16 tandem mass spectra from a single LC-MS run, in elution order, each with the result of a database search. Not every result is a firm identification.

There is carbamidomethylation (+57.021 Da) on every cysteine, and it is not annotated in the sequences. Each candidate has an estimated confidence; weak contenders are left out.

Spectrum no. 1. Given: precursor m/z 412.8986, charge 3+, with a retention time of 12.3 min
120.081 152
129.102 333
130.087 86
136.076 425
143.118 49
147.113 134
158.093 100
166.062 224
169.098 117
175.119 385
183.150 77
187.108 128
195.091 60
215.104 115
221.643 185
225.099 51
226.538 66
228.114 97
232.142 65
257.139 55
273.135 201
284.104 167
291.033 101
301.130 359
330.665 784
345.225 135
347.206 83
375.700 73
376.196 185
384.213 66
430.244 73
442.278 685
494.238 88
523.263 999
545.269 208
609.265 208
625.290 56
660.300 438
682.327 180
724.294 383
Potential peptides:
1) GKSHASNIPLGR [fairly high]
Precursor mass error: +0.4 ppm
Cleavages seen: 5 of 11
Assignments:
120.081 152 unassigned
129.102 333 unassigned
130.087 86 unassigned
136.076 425 unassigned
143.118 49 unassigned
147.113 134 unassigned
158.093 100 y1-17
166.062 224 unassigned
169.098 117 b2-17
175.119 385 y1
183.150 77 unassigned
187.108 128 unassigned
195.091 60 unassigned
215.104 115 unassigned
221.643 185 y4^2
225.099 51 unassigned
226.538 66 unassigned
228.114 97 unassigned
232.142 65 y2
257.139 55 unassigned
273.135 201 unassigned
284.104 167 unassigned
291.033 101 unassigned
301.130 359 unassigned
330.665 784 unassigned
345.225 135 y3
347.206 83 unassigned
375.700 73 unassigned
376.196 185 unassigned
384.213 66 unassigned
430.244 73 unassigned
442.278 685 y4
494.238 88 unassigned
523.263 999 unassigned
545.269 208 unassigned
609.265 208 unassigned
625.290 56 unassigned
660.300 438 unassigned
682.327 180 b7
724.294 383 unassigned
Probable second peptide in the scan: VDDM(ox)ATR (2+), giving b2 215.104, y3 347.206, y4 494.238, y5 609.265, y6 724.294

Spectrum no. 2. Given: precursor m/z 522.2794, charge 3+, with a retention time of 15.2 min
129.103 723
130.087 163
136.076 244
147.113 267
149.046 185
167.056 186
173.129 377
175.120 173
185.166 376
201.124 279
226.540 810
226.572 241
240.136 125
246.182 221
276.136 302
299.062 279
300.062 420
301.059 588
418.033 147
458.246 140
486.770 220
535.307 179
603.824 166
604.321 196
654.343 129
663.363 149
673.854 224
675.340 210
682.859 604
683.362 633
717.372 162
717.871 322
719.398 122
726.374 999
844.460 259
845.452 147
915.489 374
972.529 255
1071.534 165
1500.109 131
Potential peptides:
1) LSGTYAPRPSPGPHK [high]
Precursor mass error: +0.4 ppm
Cleavages seen: 6 of 14
Assignments:
129.103 723 y1-18
130.087 163 y1-17
136.076 244 immonium Y
147.113 267 y1
149.046 185 unassigned
167.056 186 unassigned
173.129 377 a2
175.120 173 unassigned
185.166 376 unassigned
201.124 279 b2
226.540 810 unassigned
226.572 241 unassigned
240.136 125 b3-18
246.182 221 unassigned
276.136 302 unassigned
299.062 279 unassigned
300.062 420 unassigned
301.059 588 unassigned
418.033 147 unassigned
458.246 140 unassigned
486.770 220 y9^2
535.307 179 unassigned
603.824 166 y11^2
604.321 196 y6-18
654.343 129 y12^2
663.363 149 unassigned
673.854 224 y13-18^2
675.340 210 unassigned
682.859 604 y13^2
683.362 633 y13^2 iso1
717.372 162 y14-18^2
717.871 322 unassigned
719.398 122 unassigned
726.374 999 y14^2
844.460 259 unassigned
845.452 147 unassigned
915.489 374 unassigned
972.529 255 unassigned
1071.534 165 unassigned
1500.109 131 unassigned

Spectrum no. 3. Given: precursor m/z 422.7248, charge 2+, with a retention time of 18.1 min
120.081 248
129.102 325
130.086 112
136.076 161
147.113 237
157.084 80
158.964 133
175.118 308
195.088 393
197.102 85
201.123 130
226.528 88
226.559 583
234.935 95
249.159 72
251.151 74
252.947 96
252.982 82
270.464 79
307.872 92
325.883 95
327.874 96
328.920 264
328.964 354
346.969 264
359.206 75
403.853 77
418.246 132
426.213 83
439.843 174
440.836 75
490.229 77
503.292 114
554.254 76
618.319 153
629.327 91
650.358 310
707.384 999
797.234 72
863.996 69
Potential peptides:
1) HGFAGISR [high]
Precursor mass error: -0.1 ppm
Cleavages seen: 4 of 7
Assignments:
120.081 248 immonium F
129.102 325 unassigned
130.086 112 unassigned
136.076 161 unassigned
147.113 237 unassigned
157.084 80 unassigned
158.964 133 unassigned
175.118 308 y1
195.088 393 b2
197.102 85 unassigned
201.123 130 unassigned
226.528 88 unassigned
226.559 583 unassigned
234.935 95 unassigned
249.159 72 unassigned
251.151 74 unassigned
252.947 96 unassigned
252.982 82 unassigned
270.464 79 unassigned
307.872 92 unassigned
325.883 95 unassigned
327.874 96 unassigned
328.920 264 unassigned
328.964 354 unassigned
346.969 264 unassigned
359.206 75 unassigned
403.853 77 unassigned
418.246 132 unassigned
426.213 83 unassigned
439.843 174 unassigned
440.836 75 unassigned
490.229 77 unassigned
503.292 114 y5
554.254 76 unassigned
618.319 153 unassigned
629.327 91 unassigned
650.358 310 y6
707.384 999 y7
797.234 72 unassigned
863.996 69 unassigned

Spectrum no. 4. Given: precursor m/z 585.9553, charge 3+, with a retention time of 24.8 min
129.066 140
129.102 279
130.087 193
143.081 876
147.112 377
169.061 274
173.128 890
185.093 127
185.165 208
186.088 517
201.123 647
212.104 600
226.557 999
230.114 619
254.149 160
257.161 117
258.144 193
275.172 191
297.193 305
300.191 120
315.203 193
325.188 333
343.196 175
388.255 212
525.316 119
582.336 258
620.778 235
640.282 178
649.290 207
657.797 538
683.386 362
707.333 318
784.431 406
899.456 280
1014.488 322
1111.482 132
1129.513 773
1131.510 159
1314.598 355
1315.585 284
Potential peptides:
1) AASLVGQDDDTTGHLQK [high]
Precursor mass error: +0.3 ppm
Cleavages seen: 14 of 16
Assignments:
129.066 140 unassigned
129.102 279 y1-18
130.087 193 y1-17
143.081 876 b2
147.112 377 y1
169.061 274 unassigned
173.128 890 internal SL-28
185.093 127 unassigned
185.165 208 unassigned
186.088 517 internal GQ
201.123 647 internal SL
212.104 600 b3-18
226.557 999 unassigned
230.114 619 b3
254.149 160 unassigned
257.161 117 y2-18
258.144 193 y2-17
275.172 191 y2
297.193 305 unassigned
300.191 120 internal SLV
315.203 193 a4
325.188 333 b4-18
343.196 175 b4
388.255 212 y3
525.316 119 y4
582.336 258 y5
620.778 235 y11-17^2
640.282 178 unassigned
649.290 207 y12-17^2
657.797 538 y12^2
683.386 362 y6
707.333 318 y13^2
784.431 406 y7
899.456 280 y8
1014.488 322 y9
1111.482 132 unassigned
1129.513 773 y10
1131.510 159 unassigned
1314.598 355 y12
1315.585 284 unassigned

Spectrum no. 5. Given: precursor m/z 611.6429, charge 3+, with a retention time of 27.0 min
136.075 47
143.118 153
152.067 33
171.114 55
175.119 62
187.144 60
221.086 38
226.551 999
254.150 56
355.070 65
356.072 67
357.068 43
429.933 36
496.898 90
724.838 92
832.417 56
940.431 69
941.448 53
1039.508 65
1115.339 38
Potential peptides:
1) GITINSAHVEYESEKR [fairly high]
Precursor mass error: +0.2 ppm
Cleavages seen: 5 of 15
Assignments:
136.075 47 immonium Y
143.118 153 a2
152.067 33 unassigned
171.114 55 b2
175.119 62 y1
187.144 60 unassigned
221.086 38 unassigned
226.551 999 unassigned
254.150 56 b3-18
355.070 65 unassigned
356.072 67 unassigned
357.068 43 unassigned
429.933 36 unassigned
496.898 90 unassigned
724.838 92 y12^2
832.417 56 unassigned
940.431 69 y7
941.448 53 unassigned
1039.508 65 y8
1115.339 38 unassigned

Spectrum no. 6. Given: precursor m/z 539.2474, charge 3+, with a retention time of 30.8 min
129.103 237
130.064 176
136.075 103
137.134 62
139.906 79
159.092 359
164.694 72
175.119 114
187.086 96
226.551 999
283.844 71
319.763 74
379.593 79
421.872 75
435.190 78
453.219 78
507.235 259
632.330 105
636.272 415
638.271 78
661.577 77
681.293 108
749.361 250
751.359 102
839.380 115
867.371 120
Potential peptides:
1) EAHGQTGWLETCAR [fairly high]
Precursor mass error: -0.3 ppm
Cleavages seen: 5 of 13
Assignments:
129.103 237 unassigned
130.064 176 unassigned
136.075 103 unassigned
137.134 62 unassigned
139.906 79 unassigned
159.092 359 immonium W
164.694 72 unassigned
175.119 114 y1
187.086 96 unassigned
226.551 999 unassigned
283.844 71 unassigned
319.763 74 unassigned
379.593 79 unassigned
421.872 75 unassigned
435.190 78 unassigned
453.219 78 unassigned
507.235 259 y4
632.330 105 unassigned
636.272 415 y5
638.271 78 unassigned
661.577 77 unassigned
681.293 108 b7
749.361 250 y6
751.359 102 unassigned
839.380 115 a8
867.371 120 b8

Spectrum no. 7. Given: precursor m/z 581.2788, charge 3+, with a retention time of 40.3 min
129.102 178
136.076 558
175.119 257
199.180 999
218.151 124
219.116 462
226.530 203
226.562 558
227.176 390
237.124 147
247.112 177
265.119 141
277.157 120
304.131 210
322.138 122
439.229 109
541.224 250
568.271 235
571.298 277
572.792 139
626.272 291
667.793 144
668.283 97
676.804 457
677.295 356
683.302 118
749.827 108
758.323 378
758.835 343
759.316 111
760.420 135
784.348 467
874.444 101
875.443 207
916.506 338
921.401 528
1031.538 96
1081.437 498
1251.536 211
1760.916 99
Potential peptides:
1) ILYTGICHTDEYTR [high]
Precursor mass error: +0.3 ppm
Cleavages seen: 10 of 13
Assignments:
129.102 178 unassigned
136.076 558 immonium Y
175.119 257 y1
199.180 999 a2
218.151 124 unassigned
219.116 462 unassigned
226.530 203 unassigned
226.562 558 unassigned
227.176 390 b2
237.124 147 internal YT-28
247.112 177 unassigned
265.119 141 internal YT
277.157 120 internal LY
304.131 210 internal YTG-18
322.138 122 internal YTG
439.229 109 y3
541.224 250 y8^2
568.271 235 y4
571.298 277 unassigned
572.792 139 unassigned
626.272 291 y10^2
667.793 144 y11-18^2
668.283 97 y11-17^2
676.804 457 y11^2
677.295 356 unassigned
683.302 118 y5
749.827 108 y12-17^2
758.323 378 y12^2
758.835 343 unassigned
759.316 111 unassigned
760.420 135 unassigned
784.348 467 y6
874.444 101 unassigned
875.443 207 unassigned
916.506 338 unassigned
921.401 528 y7
1031.538 96 unassigned
1081.437 498 y8
1251.536 211 y10
1760.916 99 unassigned

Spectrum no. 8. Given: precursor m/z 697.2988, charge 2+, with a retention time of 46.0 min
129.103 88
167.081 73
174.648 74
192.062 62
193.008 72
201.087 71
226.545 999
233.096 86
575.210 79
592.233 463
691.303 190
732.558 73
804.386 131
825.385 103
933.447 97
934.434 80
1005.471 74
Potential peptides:
1) EMEAELVPCCR [fairly high]
Precursor mass error: -0.4 ppm
Cleavages seen: 3 of 10
Assignments:
129.103 88 unassigned
167.081 73 unassigned
174.648 74 unassigned
192.062 62 unassigned
193.008 72 unassigned
201.087 71 unassigned
226.545 999 unassigned
233.096 86 a2
575.210 79 y4-17
592.233 463 y4
691.303 190 y5
732.558 73 unassigned
804.386 131 y6
825.385 103 unassigned
933.447 97 unassigned
934.434 80 unassigned
1005.471 74 unassigned

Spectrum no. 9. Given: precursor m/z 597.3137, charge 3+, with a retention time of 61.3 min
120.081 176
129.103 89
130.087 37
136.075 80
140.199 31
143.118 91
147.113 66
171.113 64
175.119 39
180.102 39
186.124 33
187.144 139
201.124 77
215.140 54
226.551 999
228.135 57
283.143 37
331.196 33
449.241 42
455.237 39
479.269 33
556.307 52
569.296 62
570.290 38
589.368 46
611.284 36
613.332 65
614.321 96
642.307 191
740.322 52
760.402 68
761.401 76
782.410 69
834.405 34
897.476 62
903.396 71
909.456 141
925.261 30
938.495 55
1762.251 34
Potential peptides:
1) CDRPIPLGVNVSSFTK [fairly high]
Precursor mass error: +0.0 ppm
Cleavages seen: 6 of 15
Assignments:
120.081 176 immonium F
129.103 89 y1-18
130.087 37 y1-17
136.075 80 unassigned
140.199 31 unassigned
143.118 91 unassigned
147.113 66 y1
171.113 64 unassigned
175.119 39 unassigned
180.102 39 unassigned
186.124 33 unassigned
187.144 139 unassigned
201.124 77 unassigned
215.140 54 unassigned
226.551 999 unassigned
228.135 57 unassigned
283.143 37 unassigned
331.196 33 unassigned
449.241 42 unassigned
455.237 39 b8^2
479.269 33 unassigned
556.307 52 unassigned
569.296 62 y5
570.290 38 unassigned
589.368 46 unassigned
611.284 36 unassigned
613.332 65 unassigned
614.321 96 unassigned
642.307 191 b5
740.322 52 unassigned
760.402 68 unassigned
761.401 76 unassigned
782.410 69 y7
834.405 34 unassigned
897.476 62 unassigned
903.396 71 unassigned
909.456 141 b8
925.261 30 unassigned
938.495 55 y9
1762.251 34 unassigned

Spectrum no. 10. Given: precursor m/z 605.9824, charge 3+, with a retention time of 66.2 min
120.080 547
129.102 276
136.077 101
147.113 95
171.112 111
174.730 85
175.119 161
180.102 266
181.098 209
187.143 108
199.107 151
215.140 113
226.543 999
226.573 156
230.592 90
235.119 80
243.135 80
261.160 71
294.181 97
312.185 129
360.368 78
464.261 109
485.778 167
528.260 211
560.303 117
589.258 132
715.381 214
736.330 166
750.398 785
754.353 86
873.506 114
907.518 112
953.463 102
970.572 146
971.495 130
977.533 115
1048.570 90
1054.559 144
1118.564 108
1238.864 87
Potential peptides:
1) LM(ox)GFVGFANLPNQVHR [fairly high]
Precursor mass error: +0.2 ppm
Cleavages seen: 6 of 15
Assignments:
120.080 547 immonium F
129.102 276 unassigned
136.077 101 unassigned
147.113 95 unassigned
171.112 111 unassigned
174.730 85 unassigned
175.119 161 y1
180.102 266 unassigned
181.098 209 unassigned
187.143 108 unassigned
199.107 151 unassigned
215.140 113 unassigned
226.543 999 unassigned
226.573 156 unassigned
230.592 90 unassigned
235.119 80 unassigned
243.135 80 unassigned
261.160 71 unassigned
294.181 97 unassigned
312.185 129 y2
360.368 78 unassigned
464.261 109 unassigned
485.778 167 unassigned
528.260 211 unassigned
560.303 117 unassigned
589.258 132 unassigned
715.381 214 unassigned
736.330 166 unassigned
750.398 785 y6
754.353 86 unassigned
873.506 114 unassigned
907.518 112 unassigned
953.463 102 b9
970.572 146 unassigned
971.495 130 unassigned
977.533 115 y8
1048.570 90 y9
1054.559 144 unassigned
1118.564 108 unassigned
1238.864 87 unassigned

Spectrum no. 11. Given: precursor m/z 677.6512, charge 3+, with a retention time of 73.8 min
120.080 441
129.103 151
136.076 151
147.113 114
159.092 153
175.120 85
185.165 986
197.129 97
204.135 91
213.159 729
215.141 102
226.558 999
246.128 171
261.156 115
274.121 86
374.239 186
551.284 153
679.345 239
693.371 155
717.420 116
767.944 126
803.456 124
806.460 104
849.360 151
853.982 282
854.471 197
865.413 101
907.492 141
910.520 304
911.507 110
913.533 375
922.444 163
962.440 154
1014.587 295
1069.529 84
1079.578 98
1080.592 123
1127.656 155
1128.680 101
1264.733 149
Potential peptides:
1) YSHEQFGLFGWGASGPYK [fairly high]
Precursor mass error: -0.2 ppm
Cleavages seen: 7 of 17
Assignments:
120.080 441 immonium F
129.103 151 y1-18
136.076 151 immonium Y
147.113 114 y1
159.092 153 immonium W
175.120 85 unassigned
185.165 986 unassigned
197.129 97 unassigned
204.135 91 unassigned
213.159 729 unassigned
215.141 102 unassigned
226.558 999 unassigned
246.128 171 unassigned
261.156 115 unassigned
274.121 86 unassigned
374.239 186 unassigned
551.284 153 y5
679.345 239 y7
693.371 155 unassigned
717.420 116 unassigned
767.944 126 unassigned
803.456 124 unassigned
806.460 104 unassigned
849.360 151 b7
853.982 282 unassigned
854.471 197 unassigned
865.413 101 y8
907.492 141 unassigned
910.520 304 unassigned
911.507 110 unassigned
913.533 375 unassigned
922.444 163 y9
962.440 154 b8
1014.587 295 unassigned
1069.529 84 y10
1079.578 98 unassigned
1080.592 123 unassigned
1127.656 155 unassigned
1128.680 101 unassigned
1264.733 149 unassigned

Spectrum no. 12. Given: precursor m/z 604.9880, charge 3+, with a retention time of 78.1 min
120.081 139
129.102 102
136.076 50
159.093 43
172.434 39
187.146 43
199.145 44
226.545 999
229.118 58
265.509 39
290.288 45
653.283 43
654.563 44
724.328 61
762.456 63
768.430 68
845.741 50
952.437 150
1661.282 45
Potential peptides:
1) LTADHDALDVANKIGFI [fairly high]
Precursor mass error: +0.2 ppm
Cleavages seen: 4 of 16
Assignments:
120.081 139 immonium F
129.102 102 unassigned
136.076 50 unassigned
159.093 43 unassigned
172.434 39 unassigned
187.146 43 a2
199.145 44 unassigned
226.545 999 unassigned
229.118 58 unassigned
265.509 39 unassigned
290.288 45 unassigned
653.283 43 b6
654.563 44 unassigned
724.328 61 b7
762.456 63 y7
768.430 68 unassigned
845.741 50 unassigned
952.437 150 b9
1661.282 45 unassigned

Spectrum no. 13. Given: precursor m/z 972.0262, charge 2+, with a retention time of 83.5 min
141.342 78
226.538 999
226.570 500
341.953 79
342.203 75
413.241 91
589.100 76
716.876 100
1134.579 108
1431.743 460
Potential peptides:
1) LDLAVPSLGGAGVSTDTLTR [low]
Assignments:
141.342 78 unassigned
226.538 999 unassigned
226.570 500 unassigned
341.953 79 unassigned
342.203 75 b3
413.241 91 b4
589.100 76 unassigned
716.876 100 unassigned
1134.579 108 y12
1431.743 460 y15

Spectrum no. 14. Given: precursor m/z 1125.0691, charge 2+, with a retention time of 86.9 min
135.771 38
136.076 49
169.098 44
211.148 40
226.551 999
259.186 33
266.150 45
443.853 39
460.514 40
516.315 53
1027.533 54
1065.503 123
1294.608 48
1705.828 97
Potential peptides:
1) LPVSFPQSVGTAPAFYNYYK [low]
Assignments:
135.771 38 unassigned
136.076 49 immonium Y
169.098 44 unassigned
211.148 40 b2
226.551 999 unassigned
259.186 33 unassigned
266.150 45 unassigned
443.853 39 unassigned
460.514 40 unassigned
516.315 53 unassigned
1027.533 54 unassigned
1065.503 123 y8
1294.608 48 y11
1705.828 97 y15

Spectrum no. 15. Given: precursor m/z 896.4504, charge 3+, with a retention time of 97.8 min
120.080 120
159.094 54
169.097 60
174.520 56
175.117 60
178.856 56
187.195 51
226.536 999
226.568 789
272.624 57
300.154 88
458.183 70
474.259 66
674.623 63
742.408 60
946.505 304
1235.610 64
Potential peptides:
1) IADIVTEWIQDPASSDPAFTVQQR [low]
Assignments:
120.080 120 immonium F
159.094 54 immonium W
169.097 60 unassigned
174.520 56 unassigned
175.117 60 y1
178.856 56 unassigned
187.195 51 unassigned
226.536 999 unassigned
226.568 789 unassigned
272.624 57 unassigned
300.154 88 b3
458.183 70 internal PASSD
474.259 66 unassigned
674.623 63 unassigned
742.408 60 b7
946.505 304 y8
1235.610 64 y11

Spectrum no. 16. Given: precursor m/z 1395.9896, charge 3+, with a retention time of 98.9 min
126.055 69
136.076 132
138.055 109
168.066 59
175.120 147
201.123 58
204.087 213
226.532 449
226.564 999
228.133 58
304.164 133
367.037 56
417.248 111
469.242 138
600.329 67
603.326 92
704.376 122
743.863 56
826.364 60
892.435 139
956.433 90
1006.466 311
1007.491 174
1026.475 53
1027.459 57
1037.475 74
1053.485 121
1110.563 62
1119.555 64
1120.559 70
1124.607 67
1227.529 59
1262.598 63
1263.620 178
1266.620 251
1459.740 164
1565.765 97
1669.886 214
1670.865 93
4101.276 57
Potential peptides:
1) SLNTAIGGSTDYVYLVVSDM(ox)GSSGETGLEFINGMTWLER [fairly high]
Precursor mass error: -2.1 ppm
Cleavages seen: 12 of 38
Assignments:
126.055 69 unassigned
136.076 132 immonium Y
138.055 109 unassigned
168.066 59 unassigned
175.120 147 y1
201.123 58 b2
204.087 213 unassigned
226.532 449 unassigned
226.564 999 unassigned
228.133 58 internal IGG
304.164 133 y2
367.037 56 unassigned
417.248 111 y3
469.242 138 b5-18
600.329 67 b6
603.326 92 y4
704.376 122 y5
743.863 56 unassigned
826.364 60 unassigned
892.435 139 y7
956.433 90 unassigned
1006.466 311 y8
1007.491 174 unassigned
1026.475 53 unassigned
1027.459 57 unassigned
1037.475 74 unassigned
1053.485 121 unassigned
1110.563 62 unassigned
1119.555 64 y9
1120.559 70 y9 iso1
1124.607 67 unassigned
1227.529 59 unassigned
1262.598 63 b13-17
1263.620 178 unassigned
1266.620 251 y10
1459.740 164 unassigned
1565.765 97 y13
1669.886 214 unassigned
1670.865 93 unassigned
4101.276 57 unassigned

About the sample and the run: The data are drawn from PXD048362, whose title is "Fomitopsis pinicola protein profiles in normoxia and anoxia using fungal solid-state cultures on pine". Sample: Fomitopsis pinicola. Enzyme: trypsin. Mass spectrometer: Orbitrap Exploris 480.